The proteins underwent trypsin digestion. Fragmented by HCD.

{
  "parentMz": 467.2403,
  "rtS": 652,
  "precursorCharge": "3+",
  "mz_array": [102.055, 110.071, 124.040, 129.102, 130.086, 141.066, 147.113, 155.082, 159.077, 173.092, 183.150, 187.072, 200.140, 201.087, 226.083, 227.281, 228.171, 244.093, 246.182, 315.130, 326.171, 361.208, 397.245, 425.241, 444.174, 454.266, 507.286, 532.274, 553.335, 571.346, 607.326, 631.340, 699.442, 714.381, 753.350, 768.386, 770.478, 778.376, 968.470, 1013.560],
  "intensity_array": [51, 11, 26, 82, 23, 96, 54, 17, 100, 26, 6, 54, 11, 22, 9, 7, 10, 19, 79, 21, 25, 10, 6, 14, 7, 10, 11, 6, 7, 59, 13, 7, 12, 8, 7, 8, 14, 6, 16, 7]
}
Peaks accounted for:
102.06: imm E
129.10: y1-H2O
130.09: y1-NH3
147.11: y1
159.08: a2
173.09: int(EA-CO)
187.07: b2
200.14: int(AK)
201.09: int(EA)
226.08: int(EN-H2O)
228.17: y2-H2O
244.09: int(EN)
246.18: y2
315.13: int(AEN)
326.17: int(PID)
361.21: y3
425.24: int(PIDV)
444.17: int(EAEN)
454.27: int(KPID)
507.29: y9^2+
553.34: y5-H2O
571.35: y5
607.33: y11^2+
699.44: y6
770.48: y7
1013.56: y9
What it could be:
* GEAENEAKPIDVK - high
PTMs: none; Matched intensity: 77%; Precursor neutral mass: 1398.699 Da